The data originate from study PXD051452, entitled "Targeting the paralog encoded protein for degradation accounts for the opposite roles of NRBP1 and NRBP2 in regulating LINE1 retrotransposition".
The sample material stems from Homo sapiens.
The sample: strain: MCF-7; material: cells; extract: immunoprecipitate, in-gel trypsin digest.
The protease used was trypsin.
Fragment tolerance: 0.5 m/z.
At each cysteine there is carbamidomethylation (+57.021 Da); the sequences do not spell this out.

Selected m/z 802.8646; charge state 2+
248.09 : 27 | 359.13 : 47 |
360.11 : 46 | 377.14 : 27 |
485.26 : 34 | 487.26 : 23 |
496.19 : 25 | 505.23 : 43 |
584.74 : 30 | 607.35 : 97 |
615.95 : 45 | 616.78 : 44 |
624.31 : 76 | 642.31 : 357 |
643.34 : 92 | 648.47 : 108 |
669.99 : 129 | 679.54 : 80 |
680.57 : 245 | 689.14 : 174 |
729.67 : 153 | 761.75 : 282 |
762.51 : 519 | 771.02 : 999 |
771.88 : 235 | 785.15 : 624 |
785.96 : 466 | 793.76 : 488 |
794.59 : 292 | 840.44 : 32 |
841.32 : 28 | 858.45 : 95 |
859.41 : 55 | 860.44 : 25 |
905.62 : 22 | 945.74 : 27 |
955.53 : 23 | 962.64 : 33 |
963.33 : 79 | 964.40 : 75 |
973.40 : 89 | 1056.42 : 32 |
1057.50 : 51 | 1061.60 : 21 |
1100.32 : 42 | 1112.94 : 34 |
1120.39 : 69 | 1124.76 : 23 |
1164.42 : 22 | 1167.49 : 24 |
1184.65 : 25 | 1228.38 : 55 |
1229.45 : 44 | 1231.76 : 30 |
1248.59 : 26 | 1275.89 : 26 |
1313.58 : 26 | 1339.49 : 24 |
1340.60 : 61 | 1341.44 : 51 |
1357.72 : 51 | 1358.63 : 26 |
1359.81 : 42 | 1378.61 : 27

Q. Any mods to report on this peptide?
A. Yes. To report: oxidation on M5.

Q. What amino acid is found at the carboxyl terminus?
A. That is lysine (K).

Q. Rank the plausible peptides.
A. {"NIEQM(ox)DTDHKETK": 0.99}

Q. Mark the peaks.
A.
  793.76 p-H2O^2+
  642.31 y_5
  689.14 y_11^2+
  729.67 b_12^2+
  858.45 y_7
  643.34 y_5 M+1
  973.40 y_8
  963.33 b_8
  624.31 y_5-H2O
  1120.39 y_9
  1340.60 b_11-NH3
  1228.38 b_10
  859.41 y_7 M+1
  1341.44 b_11-NH3 M+1
  359.13 y_3-H2O
  1229.45 b_10 M+1
  505.23 y_4
  1100.32 b_9
  485.26 b_4
  840.44 y_7-H2O
  377.14 y_3
  248.09 y_2
  1248.59 y_10
  1339.49 b_11-H2O

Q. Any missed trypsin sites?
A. 1 missed: after K10.

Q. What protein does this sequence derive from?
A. Thyroid receptor-interacting protein 11 (TRIP11, Q15643), residues 781 to 793.

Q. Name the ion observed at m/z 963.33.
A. You are looking at b_8 at m/z 963.33, which corresponds to the first 8 residues (NIEQMDTD), charge 1+.

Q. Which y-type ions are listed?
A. y2, y3, y4, y5, y7, y8, y9, y10 and y11.